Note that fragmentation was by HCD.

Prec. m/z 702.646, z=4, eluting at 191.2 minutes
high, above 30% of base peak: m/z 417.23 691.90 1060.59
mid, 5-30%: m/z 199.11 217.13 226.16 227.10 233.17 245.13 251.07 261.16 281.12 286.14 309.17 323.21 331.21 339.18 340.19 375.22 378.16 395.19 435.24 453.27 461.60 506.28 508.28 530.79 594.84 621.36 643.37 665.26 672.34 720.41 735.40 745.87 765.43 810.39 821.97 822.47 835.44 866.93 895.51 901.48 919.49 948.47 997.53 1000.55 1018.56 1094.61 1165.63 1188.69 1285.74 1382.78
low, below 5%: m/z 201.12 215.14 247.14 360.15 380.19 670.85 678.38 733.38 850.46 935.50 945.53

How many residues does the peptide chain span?
Length: 26 residues.

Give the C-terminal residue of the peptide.
The residue is arginine (R).

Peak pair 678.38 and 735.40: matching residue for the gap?
Taking the difference yields 57.02, in agreement with glycine (G), residue mass 57.02.

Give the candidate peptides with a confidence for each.
1. PAPELLGGPSVFLFPPKPKDTLMISR (prob. 99%)

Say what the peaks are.
199.11 [PE-CO internal]; 201.12 [IS internal]; 215.14 [TL internal]; 226.16 [PK internal]; 227.10 [PE internal]; 233.17 [FL-CO internal]; 245.13 [y2-NH3]; 247.14 [VF internal]; 261.16 [FL internal]; 323.21 [PPK internal]; 340.19 [PEL internal]; 395.19 [b4]; 453.27 [PELL internal]; 461.60 [y12+++]; 506.28 [y4]; 508.28 [b5]; 530.79 [y9++]; 594.84 [y10++]; 621.36 [b6]; 643.37 [y11++]; 678.38 [b7]; 691.90 [y12++]; 720.41 [y6]; 735.40 [b8]; 765.43 [y13++]; 821.97 [y14++]; 822.47 [y14++ 13C]; 835.44 [y7]; 895.51 [y15++]; 901.48 [b10-H2O]; 919.49 [b10]; 1000.55 [b11-H2O]; 1018.56 [b11]; 1060.59 [y9]; 1165.63 [b12]; 1188.69 [y10]; 1285.74 [y11]; 1382.78 [y12]

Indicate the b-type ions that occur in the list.
b4, b5, b6, b7, b8, b10, b11 and b12.